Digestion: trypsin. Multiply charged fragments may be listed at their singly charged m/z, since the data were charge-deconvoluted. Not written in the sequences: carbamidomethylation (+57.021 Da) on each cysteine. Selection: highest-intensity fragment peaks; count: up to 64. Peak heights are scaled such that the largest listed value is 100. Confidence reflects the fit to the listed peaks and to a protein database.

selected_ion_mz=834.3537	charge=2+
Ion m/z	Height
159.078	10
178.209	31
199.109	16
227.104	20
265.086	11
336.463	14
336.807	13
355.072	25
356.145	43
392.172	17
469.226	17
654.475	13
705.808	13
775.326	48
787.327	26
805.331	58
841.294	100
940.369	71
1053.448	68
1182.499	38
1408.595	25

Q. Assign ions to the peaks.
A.
y7: 841.29
y8: 940.37
y9: 1053.45
y14-17^2+: 775.33
internal PEE: 356.15
y10: 1182.50
y12: 1408.60
internal PE: 227.10
y3: 392.17
internal TP: 199.11
b2: 159.08

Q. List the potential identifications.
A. TGTPEELVSCSDCGR 99%

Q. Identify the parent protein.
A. Zinc finger protein ubi-d4 isoform X3 (LOC113494282, A0A7E5VJA1, Trichoplusia ni), residues 416 to 430.

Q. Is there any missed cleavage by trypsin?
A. Missed cleavages: none.